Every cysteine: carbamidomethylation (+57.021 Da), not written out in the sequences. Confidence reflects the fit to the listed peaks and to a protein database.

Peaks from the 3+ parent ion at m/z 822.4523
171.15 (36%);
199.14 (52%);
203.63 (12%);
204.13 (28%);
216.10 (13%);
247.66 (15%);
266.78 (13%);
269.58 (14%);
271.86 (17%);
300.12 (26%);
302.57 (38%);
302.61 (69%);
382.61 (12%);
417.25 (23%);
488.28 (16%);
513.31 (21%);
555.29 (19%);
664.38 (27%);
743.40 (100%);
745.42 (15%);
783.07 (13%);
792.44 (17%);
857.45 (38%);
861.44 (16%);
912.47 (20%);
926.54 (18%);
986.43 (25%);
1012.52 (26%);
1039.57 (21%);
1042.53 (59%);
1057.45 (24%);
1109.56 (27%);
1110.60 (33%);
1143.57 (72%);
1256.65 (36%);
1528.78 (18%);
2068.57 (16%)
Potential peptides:
* VVVSQVAELGGAVITGQNPASAGGVGK: probable
Formula: C106H181N31O36 | Calculated monoisotopic mass: 2464.3286 Da | Explained intensity: 52% | Bonds covered: 12 of 26 | Protein's organism: Aspergillus brasiliensis | Observed mass: 2464.335 Da | Order not fixed by the main ion series: V3-Q5, V6-G11, G16-Q17, P19-S21, G23-V25, G26-K27
Peak annotations:
y9: 743.40
y13: 1143.57
y12: 1042.53
b2: 199.14
y10: 857.45
a2: 171.15
y14: 1256.65
b12: 1110.60
y2: 204.13
y5: 417.25
b11: 1039.57
b5: 513.31
y6: 488.28
internal SQ: 216.10

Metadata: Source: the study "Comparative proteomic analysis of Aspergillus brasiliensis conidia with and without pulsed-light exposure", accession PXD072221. Sample organism: Aspergillus brasiliensis CBS 101740. Recorded for this sample: strain: CBS 101740; material: conidia; treatment: untreated control; dose: 0 J/cm2. Digestion: trypsin. These spectra were measured on Q Exactive HF.